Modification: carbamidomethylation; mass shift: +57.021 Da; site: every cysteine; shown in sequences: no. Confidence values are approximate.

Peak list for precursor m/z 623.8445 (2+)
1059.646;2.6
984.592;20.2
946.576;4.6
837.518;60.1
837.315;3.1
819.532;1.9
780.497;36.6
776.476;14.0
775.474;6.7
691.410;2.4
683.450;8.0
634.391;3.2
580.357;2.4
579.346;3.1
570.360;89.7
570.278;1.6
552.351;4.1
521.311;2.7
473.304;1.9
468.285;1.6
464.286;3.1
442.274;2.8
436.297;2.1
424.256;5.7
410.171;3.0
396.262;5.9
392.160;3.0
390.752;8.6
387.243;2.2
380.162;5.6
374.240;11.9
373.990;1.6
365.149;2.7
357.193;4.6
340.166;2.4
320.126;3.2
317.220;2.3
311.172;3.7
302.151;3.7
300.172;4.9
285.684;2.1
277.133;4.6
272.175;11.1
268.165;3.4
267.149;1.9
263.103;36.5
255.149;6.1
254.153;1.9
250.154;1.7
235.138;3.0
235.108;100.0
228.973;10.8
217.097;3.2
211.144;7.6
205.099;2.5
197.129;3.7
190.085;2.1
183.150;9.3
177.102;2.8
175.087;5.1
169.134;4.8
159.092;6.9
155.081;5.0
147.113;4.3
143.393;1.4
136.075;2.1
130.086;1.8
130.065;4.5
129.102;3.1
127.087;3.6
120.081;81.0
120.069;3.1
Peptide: DFFGPLPVGGLK (prob. 99%)
Explained intensity: 77%; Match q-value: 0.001; Neutral mass: 1245.674 Da; Order taken from the database: D1-F2, G10-L11
Explained peaks:
235.108: a2
570.360: y6
120.081: immonium F
837.518: y9
780.497: y8
263.103: b2
984.592: y10
374.240: y4
183.150: internal-PL-CO
390.752: y8^2
683.450: y7
211.144: internal-PL
424.256: internal-PVGGL
155.081: internal-GP
169.134: internal-PV-CO
147.113: y1
197.129: internal-PV
311.172: internal-PVGG
302.151: internal-FGP
127.087: internal-GP-CO
268.165: internal-GPL
464.286: internal-PLPVG
129.102: y1-H2O
410.171: b3
392.160: b3-H2O
177.102: internal-FG-CO
521.311: internal-PLPVGG
205.099: internal-FG
317.220: y3
285.684: y6^2
473.304: y5
130.086: y1-NH3

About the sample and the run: Conditions of this sample: organism: Metallosphaera javensis and Candidatus Micrarchaeota ARM-1; material: whole cells; treatment: co-culture with symbiont ARM-1. The peptides result from digestion with trypsin. The fragmentation method was HCD, and the measurements were made on Orbitrap Exploris 480.